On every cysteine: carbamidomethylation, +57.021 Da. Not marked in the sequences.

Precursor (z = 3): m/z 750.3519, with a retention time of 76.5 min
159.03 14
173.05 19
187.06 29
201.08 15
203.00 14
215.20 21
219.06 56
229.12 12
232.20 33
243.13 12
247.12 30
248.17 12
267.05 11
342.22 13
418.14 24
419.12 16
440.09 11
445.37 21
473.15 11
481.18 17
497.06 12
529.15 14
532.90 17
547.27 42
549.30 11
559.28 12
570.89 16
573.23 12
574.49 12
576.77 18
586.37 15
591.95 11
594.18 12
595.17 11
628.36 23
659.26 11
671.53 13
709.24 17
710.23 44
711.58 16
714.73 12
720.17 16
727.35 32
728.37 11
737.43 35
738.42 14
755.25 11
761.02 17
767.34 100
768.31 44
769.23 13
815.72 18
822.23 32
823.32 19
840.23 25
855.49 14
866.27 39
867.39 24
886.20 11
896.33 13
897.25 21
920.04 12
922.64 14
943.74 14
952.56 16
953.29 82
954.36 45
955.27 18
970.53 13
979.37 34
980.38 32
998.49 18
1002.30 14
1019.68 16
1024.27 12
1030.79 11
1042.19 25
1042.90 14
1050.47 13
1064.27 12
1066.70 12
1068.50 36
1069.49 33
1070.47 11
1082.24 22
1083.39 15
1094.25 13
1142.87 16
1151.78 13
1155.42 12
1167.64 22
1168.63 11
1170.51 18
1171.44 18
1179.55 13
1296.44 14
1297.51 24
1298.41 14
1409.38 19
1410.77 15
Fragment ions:
219.06  a2
229.12  b2-H2O
232.20  y2
247.12  b2
418.14  y4
547.27  y5
709.24  b6-H2O
710.23  y6
727.35  b6
728.37  b6 M+1
767.34  y7
768.31  y7 M+1
896.33  y8
953.29  y9
954.36  y9 M+1
1002.30  y18(2+)
1050.47  b9-H2O
1068.50  b9
1082.24  y10
1083.39  y10 M+1
1167.64  b10
1168.63  b10 M+1
1296.44  y12 or b11
Peptide call: VFVDEHILDVEGEGYEADGR
Posterior probability: 99%
Other possibilities: nothing close
Theoretical neutral mass: 2248.0284 Da; Share of listed intensity explained: 36%; Cleavages seen: 11 of 19; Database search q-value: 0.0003; Source protein: P-type Ca(2+) transporter (HMPREF0389_01266, D6GT28); Protein positions: 344-363; Species: Filifactor alocis; Neutral mass: 2248.034 Da

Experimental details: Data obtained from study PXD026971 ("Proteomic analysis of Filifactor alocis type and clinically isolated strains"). Sample source (organism): Filifactor alocis. Experimental condition: material: cells; medium: fastidious anaerobe agar; time: 3 days; extract: tryptic digest (PreOmics iST). Digestion was done with trypsin. MS2 spectra: HCD, acquired on Orbitrap Fusion. Fragment m/z values are accurate only to about 0.5.